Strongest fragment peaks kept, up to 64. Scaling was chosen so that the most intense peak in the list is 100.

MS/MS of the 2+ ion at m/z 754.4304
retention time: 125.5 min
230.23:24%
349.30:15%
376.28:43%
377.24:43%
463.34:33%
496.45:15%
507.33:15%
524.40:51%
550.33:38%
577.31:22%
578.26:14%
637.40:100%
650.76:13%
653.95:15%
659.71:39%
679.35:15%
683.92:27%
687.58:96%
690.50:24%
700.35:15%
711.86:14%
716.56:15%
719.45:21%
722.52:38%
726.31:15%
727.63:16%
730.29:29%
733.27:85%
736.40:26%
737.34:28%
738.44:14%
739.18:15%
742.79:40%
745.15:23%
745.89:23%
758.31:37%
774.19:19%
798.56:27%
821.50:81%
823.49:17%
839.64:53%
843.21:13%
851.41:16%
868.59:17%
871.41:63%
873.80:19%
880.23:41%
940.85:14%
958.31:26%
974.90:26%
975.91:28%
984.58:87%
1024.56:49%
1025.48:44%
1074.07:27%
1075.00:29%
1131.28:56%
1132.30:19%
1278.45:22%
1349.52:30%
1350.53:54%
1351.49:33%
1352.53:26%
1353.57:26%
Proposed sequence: [TMT6plex]-FFYAISSSK[TMT6plex] (99%)
Mods: a TMT 6/10/11-plex tag on the N-terminus and a TMT 6/10/11-plex tag on K9
Monoisotopic mass: 1506.8488 Da
Share of listed intensity explained: 30%
Bond coverage: 8 of 8
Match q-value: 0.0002
Protein: Golgi pH regulator A (GPR89A, B7ZAQ6)
Organism: Homo sapiens
Observed mass: 1506.846 Da
Fragment ions: 376.28 y1; 463.34 y2; 550.33 y3; 637.40 y4; 821.50 y6; 984.58 y7; 377.24 b1; 524.40 b2; 758.31 b4; 871.41 b5; 507.33 b2-NH3; 349.30 a1; 496.45 a2

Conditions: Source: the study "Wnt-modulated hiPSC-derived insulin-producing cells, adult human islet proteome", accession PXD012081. Source organism: Homo sapiens. Experimental condition: run type: fraction series; material: hiPSC-derived pancreatic endocrine cells and adult pancreatic islets (mixed in TMT pool); extract: basic pH reversed-phase peptide fraction. Digestion was done with trypsin. Spectra from Orbitrap Fusion, fragmentation method CID. Fragment tolerance: 0.5 m/z.